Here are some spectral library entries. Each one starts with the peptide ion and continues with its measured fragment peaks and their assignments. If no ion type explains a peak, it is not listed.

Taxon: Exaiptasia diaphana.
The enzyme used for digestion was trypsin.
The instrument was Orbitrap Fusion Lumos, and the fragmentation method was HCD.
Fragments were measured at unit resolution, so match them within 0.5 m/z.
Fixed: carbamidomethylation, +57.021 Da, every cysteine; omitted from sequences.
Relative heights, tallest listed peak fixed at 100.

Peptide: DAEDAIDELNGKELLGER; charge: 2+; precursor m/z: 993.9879
474.60/45 [y4] 502.51/83 [b5] 503.55/20 [b5 isotope] 587.60/39 [y5]
588.55/16 [y5 isotope] 615.54/21 [b6] 629.58/17 [y11++] 687.32/31 [y12++]
716.53/39 [y6] 717.51/18 [y6 isotope] 730.51/16 [b7] 743.67/24 [y13++]
779.02/18 [y14++] 836.53/17 [y15++] 844.60/19 [y7] 859.49/21 [b8]
901.56/77 [y8] 902.63/29 [y8 isotope] 936.74/24 [y17++] 985.32/38 [precursor-H2O++]
998.61/21 [y9-NH3] 1015.64/90 [y9] 1016.62/46 [y9 isotope] 1128.73/59 [y10]
1129.73/33 [y10 isotope] 1257.77/51 [y11] 1258.75/34 [y11 isotope] 1355.79/22 [y12-NH3]
1372.81/100 [y12] 1373.79/76 [y12 isotope] 1485.87/24 [y13] 1486.86/20 [y13 isotope]
Estimated confidence: 0.99

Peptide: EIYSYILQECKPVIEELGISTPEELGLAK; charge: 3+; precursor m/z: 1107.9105
129.11/14 [y1-H2O] 136.09/26 [Imm-Y] 215.19/29 [a2] 243.19/27 [b2]
388.32/31 [y4] 389.22/11 [y4 isotope] 406.22/12 [b3] 475.29/28 [b4-H2O]
493.25/12 [b4] 501.38/21 [y5] 630.42/13 [y6] 638.36/28 [b5-H2O]
656.39/19 [b5] 741.47/11 [y7-H2O or a6] 751.40/17 [b6-H2O] 769.48/40 [b6]
770.44/11 [b6 isotope] 856.50/100 [y8] 857.51/42 [y8 isotope] 957.56/34 [y9]
958.61/21 [y9 isotope] 1026.58/11 [y10-H2O] 1044.57/85 [y10] 1045.59/53 [y10 isotope]
1139.61/16 [b9 or b19++] 1157.58/26 [y11] 1158.64/17 [y11 isotope] 1214.68/73 [y12]
1215.70/31 [y12 isotope] 1327.76/13 [y13] 1328.72/10 [y13 isotope]
Estimated confidence: 0.99

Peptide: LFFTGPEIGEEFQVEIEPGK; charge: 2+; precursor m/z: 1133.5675
120.11/34 [Imm-F] 129.14/8 [y1-H2O] 147.13/13 [y1] 186.13/8 [y2-H2O]
204.23/17 [y2] 233.20/23 [a2] 261.15/34 [b2] 283.17/11 [y3-H2O]
284.15/12 [y3-NH3] 301.22/100 [y3] 391.29/7 [b3-NH3] 408.30/7 [b3]
412.28/22 [y4-H2O] 430.26/18 [y4] 509.34/7 [b4] 543.34/11 [y5]
548.22/7 [b5-H2O] 645.34/9 [b6-H2O] 672.41/20 [y6] 673.26/11 [y6 isotope]
771.45/12 [y7] 774.41/9 [b7-H2O] 802.36/7 [y14++] 887.51/7 [b8-H2O]
888.47/8 [b8-NH3] 899.55/8 [y8] 1029.50/9 [y9-NH3] 1046.70/11 [y9]
1175.74/12 [y10] 1176.77/9 [y10 isotope] 1361.74/36 [y12] 1362.75/21 [y12 isotope]
Estimated confidence: 0.99

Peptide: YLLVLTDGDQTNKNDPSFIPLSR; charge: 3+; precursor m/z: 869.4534
120.08/23 [Imm-F] 136.09/62 [Imm-Y] 175.20/14 [y1] 249.20/67 [a2]
277.16/84 [b2] 390.27/50 [b3] 391.25/14 [b3 isotope] 461.32/12 [a4]
472.34/82 [y4] 473.28/24 [y4 isotope] 489.40/15 [b4] 585.46/17 [y5]
732.59/12 [y6] 863.47/32 [precursor-H2O+++] 895.29/34 [y16++] 916.61/100 [y8]
917.59/64 [y8 isotope] 952.77/17 [y17++] 1031.57/14 [y9] 1059.79/54 [y19++]
1145.63/19 [y10] 1165.84/25 [y21++]
Estimated confidence: 0.99

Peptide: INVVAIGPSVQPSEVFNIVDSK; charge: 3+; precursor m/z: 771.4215
120.18/64 [Imm-F] 129.21/48 [y1-H2O] 147.15/38 [y1] 175.17/35 [y3++]
200.25/28 [a2] 217.16/27 [y2-NH3] 228.21/66 [b2] 327.27/56 [b3]
448.35/26 [y4] 497.38/43 [b5] 610.50/35 [b6] 675.43/40 [y6]
822.45/41 [y7] 921.50/26 [y8] 1234.64/100 [y11] 1235.69/74 [y11 isotope]
Estimated confidence: 0.99